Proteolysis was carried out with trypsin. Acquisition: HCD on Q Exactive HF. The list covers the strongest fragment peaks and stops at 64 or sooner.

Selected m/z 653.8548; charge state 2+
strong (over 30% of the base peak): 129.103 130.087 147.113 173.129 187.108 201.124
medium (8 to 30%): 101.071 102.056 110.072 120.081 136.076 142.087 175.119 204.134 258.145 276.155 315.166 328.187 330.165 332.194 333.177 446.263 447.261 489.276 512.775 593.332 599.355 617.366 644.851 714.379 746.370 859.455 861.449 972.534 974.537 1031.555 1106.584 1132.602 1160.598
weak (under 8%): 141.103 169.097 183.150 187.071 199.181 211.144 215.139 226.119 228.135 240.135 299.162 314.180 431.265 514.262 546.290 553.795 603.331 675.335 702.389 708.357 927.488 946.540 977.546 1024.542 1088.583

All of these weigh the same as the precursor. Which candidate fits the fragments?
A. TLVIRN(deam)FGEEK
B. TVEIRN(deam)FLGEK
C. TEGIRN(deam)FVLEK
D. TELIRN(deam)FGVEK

The answer is B. Number of matched b and y ions: 6 for A, 19 for B, 5 for C and 5 for D.

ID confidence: 0.99
Labelled peaks:
ion	m/z
y1	147.113
y2	276.155
y3	333.177
y4	446.263
y5	593.332
y6	708.357
y8	977.546
y8 2+	489.276
y9	1106.584
y9 2+	553.795
y10 2+	603.331
b2	201.124
b3	330.165
b5	599.355
b6	714.379
b7	861.449
b8	974.537
b9	1031.555
b10	1160.598
y1-H2O	129.103
y1-NH3	130.087
y2-H2O	258.145
y3-H2O	315.166
y9-H2O	1088.583
a2	173.129
a8	946.540
a10	1132.602
parent-H2O 2+	644.851
int(GE)	187.071
int(EIRN(deam))	514.262
immonium E	102.056
immonium F	120.081